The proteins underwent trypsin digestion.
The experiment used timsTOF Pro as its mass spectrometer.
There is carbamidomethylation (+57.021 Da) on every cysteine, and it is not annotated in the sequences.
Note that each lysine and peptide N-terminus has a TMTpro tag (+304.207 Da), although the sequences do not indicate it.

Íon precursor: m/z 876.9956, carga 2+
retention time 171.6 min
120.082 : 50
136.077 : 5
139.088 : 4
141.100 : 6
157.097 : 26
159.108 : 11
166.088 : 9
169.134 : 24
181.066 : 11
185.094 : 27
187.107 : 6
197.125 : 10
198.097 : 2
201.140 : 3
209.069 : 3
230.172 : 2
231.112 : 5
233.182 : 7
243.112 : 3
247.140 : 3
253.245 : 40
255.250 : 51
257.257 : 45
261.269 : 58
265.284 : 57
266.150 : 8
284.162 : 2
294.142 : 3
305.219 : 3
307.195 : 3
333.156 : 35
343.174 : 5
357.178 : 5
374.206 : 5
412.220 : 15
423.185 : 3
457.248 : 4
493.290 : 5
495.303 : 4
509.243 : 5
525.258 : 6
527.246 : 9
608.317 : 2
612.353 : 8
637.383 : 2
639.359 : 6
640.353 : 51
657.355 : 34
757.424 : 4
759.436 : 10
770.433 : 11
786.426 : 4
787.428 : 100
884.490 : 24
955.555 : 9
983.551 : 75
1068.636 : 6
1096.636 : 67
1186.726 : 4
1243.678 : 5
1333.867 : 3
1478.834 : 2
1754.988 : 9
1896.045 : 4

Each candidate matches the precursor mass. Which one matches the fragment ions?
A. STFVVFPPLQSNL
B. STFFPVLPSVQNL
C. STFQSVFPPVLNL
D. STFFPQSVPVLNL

(B)
Count the b and y ions that match: 2 for A, 9 for B, 2 for C and 4 for D.

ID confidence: 99%
Explained peaks: 120.082 [F immonium]; 187.107 [int(SV)]; 266.150 [int(PSV-H2O)]; 284.162 [int(PSV)]; 357.178 [y3-NH3]; 374.206 [y3]; 412.220 [int(PSVQ)]; 493.290 [b2]; 640.353 [b3]; 657.355 [y6]; 759.436 [a4]; 770.433 [y7]; 787.428 [b4]; 884.490 [b5]; 955.555 [a6]; 983.551 [b6]; 1068.636 [a7]; 1096.636 [b7]; 1243.678 [y11-NH3]